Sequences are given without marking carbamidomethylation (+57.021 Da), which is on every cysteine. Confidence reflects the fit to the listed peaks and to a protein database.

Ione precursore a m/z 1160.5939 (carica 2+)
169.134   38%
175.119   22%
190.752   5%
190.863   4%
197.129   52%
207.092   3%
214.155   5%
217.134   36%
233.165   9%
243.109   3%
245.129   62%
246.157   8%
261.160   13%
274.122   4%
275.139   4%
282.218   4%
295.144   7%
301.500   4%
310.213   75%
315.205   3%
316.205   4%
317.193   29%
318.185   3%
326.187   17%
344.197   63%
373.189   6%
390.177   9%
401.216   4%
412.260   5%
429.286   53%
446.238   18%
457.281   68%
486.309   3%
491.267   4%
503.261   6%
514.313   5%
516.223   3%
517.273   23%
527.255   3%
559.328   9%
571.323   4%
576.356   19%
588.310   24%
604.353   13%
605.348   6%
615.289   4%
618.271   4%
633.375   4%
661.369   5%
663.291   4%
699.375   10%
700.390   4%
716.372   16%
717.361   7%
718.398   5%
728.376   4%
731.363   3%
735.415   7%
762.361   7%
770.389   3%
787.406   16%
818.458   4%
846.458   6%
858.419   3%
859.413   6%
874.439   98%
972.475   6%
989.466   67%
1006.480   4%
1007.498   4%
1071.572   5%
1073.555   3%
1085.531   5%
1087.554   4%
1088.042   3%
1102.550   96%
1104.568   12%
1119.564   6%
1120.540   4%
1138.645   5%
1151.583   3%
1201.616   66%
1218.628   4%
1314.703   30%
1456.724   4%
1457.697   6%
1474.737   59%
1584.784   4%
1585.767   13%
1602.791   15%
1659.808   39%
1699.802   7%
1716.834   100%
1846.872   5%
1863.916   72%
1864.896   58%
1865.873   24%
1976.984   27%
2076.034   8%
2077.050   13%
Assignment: FPVLFGGQCLVLDSAQAAEAAR [99%]
PTMs: only the fixed ones
Molecular formula: C103H162N28O31S
Monoisotopic mass: 2319.1682 Da
Cleavages seen: 20 of 21
Measured neutral mass: 2319.173 Da
Residues whose order the peaks leave open: F1-P2
Assigned peaks: [(169.134, "int(PV-CO)"), (175.119, "y(1)"), (197.129, "int(PV)"), (217.134, "a(2)"), (233.165, "int(LF-CO)"), (243.109, "int(GGQ)"), (245.129, "b(2)"), (246.157, "y(2)"), (261.160, "int(LF)"), (274.122, "int(CL)"), (310.213, "int(PVL)"), (316.205, "a(3)"), (317.193, "y(3)"), (326.187, "b(3)-H2O"), (344.197, "b(3)"), (373.189, "int(CLV)"), (390.177, "int(FGGQ)"), (429.286, "a(4)"), (446.238, "y(4)"), (457.281, "b(4)"), (517.273, "y(5)"), (571.323, "int(PVLFGG)"), (576.356, "a(5)"), (588.310, "y(6)"), (604.353, "b(5)"), (633.375, "a(6)"), (661.369, "b(6)"), (716.372, "y(7)"), (718.398, "b(7)"), (787.406, "y(8)"), (818.458, "a(8)"), (846.458, "b(8)"), (874.439, "y(9)"), (989.466, "y(10)"), (1006.480, "b(9)"), (1085.531, "y(11)-NH3"), (1102.550, "y(11)"), (1119.564, "b(10)"), (1151.583, "prec-H2O^2"), (1201.616, "y(12)"), (1218.628, "b(11)"), (1314.703, "y(13)"), (1456.724, "y(14)-H2O"), (1457.697, "y(14)-NH3"), (1474.737, "y(14)"), (1584.784, "y(15)-H2O"), (1585.767, "y(15)-NH3"), (1602.791, "y(15)"), (1659.808, "y(16)"), (1699.802, "y(17)-NH3"), (1716.834, "y(17)"), (1846.872, "y(18)-NH3"), (1863.916, "y(18)"), (1976.984, "y(19)")]

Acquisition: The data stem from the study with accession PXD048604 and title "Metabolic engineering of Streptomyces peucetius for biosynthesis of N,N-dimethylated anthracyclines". The sample originates from Streptomyces peucetius subsp. caesius. Digestion was done with trypsin. The mass spectrometer used was Q Exactive HF, with HCD as the fragmentation method.